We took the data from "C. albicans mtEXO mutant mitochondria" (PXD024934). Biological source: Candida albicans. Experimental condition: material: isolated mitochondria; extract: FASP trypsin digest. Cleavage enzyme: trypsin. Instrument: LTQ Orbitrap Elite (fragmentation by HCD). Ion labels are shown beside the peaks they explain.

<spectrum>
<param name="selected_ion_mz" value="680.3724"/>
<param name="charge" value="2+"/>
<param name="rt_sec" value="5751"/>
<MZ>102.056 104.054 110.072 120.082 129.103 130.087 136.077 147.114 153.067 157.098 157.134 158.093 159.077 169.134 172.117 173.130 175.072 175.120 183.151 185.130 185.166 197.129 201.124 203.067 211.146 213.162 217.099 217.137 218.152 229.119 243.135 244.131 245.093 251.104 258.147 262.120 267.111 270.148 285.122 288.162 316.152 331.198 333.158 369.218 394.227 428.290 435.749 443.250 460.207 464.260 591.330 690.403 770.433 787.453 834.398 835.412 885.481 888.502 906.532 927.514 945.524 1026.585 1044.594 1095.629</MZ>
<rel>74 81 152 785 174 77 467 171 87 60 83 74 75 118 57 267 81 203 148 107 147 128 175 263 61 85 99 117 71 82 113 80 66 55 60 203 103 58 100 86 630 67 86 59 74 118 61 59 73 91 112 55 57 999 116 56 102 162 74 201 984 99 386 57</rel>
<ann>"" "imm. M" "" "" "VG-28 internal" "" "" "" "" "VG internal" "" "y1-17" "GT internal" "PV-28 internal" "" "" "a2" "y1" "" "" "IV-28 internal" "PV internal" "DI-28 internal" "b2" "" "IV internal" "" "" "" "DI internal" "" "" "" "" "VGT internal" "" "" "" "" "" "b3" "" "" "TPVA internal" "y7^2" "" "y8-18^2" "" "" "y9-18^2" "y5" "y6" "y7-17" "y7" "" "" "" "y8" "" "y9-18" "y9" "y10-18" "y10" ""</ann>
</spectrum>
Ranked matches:
#1 SDIVGTPVATMLR, 99%
Modifications: none
Precursor error: +5.5 ppm
Backbone bonds with an ion: 8 of 12
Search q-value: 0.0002
Taxon: Candida albicans
Neutral mass: 1358.730 Da
Residues the ladder does not order: S1-D2, A9-L12